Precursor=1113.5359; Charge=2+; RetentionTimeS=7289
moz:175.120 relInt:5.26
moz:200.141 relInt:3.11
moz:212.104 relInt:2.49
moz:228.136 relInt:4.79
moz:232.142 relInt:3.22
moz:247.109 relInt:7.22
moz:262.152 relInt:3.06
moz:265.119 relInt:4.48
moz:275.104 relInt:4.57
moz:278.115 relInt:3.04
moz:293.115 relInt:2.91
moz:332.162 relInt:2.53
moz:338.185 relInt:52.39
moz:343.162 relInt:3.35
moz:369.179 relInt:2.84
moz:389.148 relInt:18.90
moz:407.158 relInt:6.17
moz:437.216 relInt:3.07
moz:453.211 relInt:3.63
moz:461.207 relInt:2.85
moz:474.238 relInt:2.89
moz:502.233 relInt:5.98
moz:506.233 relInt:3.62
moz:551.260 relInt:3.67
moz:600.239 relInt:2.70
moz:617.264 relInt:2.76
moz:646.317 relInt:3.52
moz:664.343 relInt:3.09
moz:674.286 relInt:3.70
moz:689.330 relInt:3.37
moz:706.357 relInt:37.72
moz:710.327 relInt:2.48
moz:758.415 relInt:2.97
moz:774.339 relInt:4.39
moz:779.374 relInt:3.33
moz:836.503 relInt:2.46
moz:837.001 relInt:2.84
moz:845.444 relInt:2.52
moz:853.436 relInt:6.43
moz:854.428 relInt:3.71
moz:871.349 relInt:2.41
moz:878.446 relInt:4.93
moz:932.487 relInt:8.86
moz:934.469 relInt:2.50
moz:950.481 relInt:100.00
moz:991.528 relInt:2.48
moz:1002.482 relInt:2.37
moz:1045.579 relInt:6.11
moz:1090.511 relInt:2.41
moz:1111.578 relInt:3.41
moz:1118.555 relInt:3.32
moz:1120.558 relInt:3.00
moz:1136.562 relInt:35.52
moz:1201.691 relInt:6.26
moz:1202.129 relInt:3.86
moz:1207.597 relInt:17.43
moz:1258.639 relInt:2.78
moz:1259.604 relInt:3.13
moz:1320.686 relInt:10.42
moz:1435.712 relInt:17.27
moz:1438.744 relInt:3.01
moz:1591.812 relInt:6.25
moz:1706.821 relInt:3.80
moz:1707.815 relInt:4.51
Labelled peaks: 175.120 [y1], 338.185 [y2], 453.211 [y3], 706.357 [y6], 950.481 [y8], 1136.562 [y9], 1207.597 [y10], 1320.686 [y11], 1435.712 [y12], 1591.812 [y14], 1706.821 [y15], 293.115 [b2], 407.158 [b3], 1090.511 [b10], 689.330 [y6-17], 1118.555 [y9-18], 275.104 [b2-18], 389.148 [b3-18], 502.233 [b4-18], 617.264 [b5-18], 674.286 [b6-18], 774.339 [b7-17], 265.119 [a2], 200.141 [NL-28 internal], 228.136 [NL internal], 278.115 [YN internal], 343.162 [NLD internal], 369.179 [PGVD internal], 1707.815 [y15 isotope]
Proposed peptide: EYNLDGVDLAWPFPGVDYR
How sure: near certain, 99%
Modified residues: none; Precursor error: +6.4 ppm; Matched intensity: 75%; Bond coverage: 13 of 18; Observed mass: 2225.057 Da

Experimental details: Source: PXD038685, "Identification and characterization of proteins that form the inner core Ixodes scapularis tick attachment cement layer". Species in the dataset: Ixodes scapularis and Oryctolagus cuniculus. The study identifies proteins forming the inner core layer of Ixodes scapularis attachment cement, aiming to find targets whose disruption would prevent tick feeding. Cement was isolated by laser-capture microdissection from cryosections of rabbit skin biopsies at sites where adult female ticks had been attached for 6 h or 24 h, and proteins were identified by LC-MS/MS, with unfed tick mouthparts used for comparison. Recorded for this sample: extract: urea protein extract, trypsin digest. The digest was prepared with trypsin. Spectra from Q Exactive HF.